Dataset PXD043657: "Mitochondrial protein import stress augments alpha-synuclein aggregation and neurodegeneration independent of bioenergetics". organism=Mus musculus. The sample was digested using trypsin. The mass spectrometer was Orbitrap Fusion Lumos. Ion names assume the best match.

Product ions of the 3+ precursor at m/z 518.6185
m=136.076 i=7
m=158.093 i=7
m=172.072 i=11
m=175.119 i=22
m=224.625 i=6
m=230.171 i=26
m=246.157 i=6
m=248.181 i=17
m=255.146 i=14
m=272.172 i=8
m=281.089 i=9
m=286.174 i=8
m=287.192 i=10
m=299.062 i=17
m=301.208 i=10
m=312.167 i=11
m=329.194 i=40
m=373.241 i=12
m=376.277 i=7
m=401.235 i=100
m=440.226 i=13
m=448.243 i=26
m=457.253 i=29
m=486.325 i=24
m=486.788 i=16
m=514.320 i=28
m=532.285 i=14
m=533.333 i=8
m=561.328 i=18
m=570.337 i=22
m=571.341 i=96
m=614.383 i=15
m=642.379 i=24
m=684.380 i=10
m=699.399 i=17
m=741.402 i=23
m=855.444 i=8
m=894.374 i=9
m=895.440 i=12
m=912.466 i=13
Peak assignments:
175.12  y(1) +R
272.17  y(2) +P
329.19  y(3) +G
457.25  y(4) +Q
570.34  y(5) +L
684.38  y(6) +N
741.40  y(7) +G
855.44  y(8) +N
912.47  y(9) +G
287.19  b(1) +(tmt)-G
401.24  b(2) +N
514.32  b(3) +L
571.34  b(4) +G
642.38  b(5) +A
699.40  b(6) +G
158.09  y(1)-NH3
255.15  y(2)-NH3
312.17  y(3)-NH3
440.23  y(4)-NH3
895.44  y(9)-NH3
373.24  a(2)
486.33  a(3)
614.38  a(5)
172.07  int. GN
230.17  intact tag
ID: (tmt)-GNLGAGNGNLQGPR
Estimated confidence: 99%
Other candidates: none
Modified residues: a TMT 6/10/11-plex tag on the N-terminus | Elemental formula: C61[13C]4H109N22[15N]O21 | Error: +4.1 ppm | Intensity explained: 77% | Backbone bonds with an ion: 13 of 13 | Precursor neutral mass: 1552.834 Da | Residues the ladder does not order: none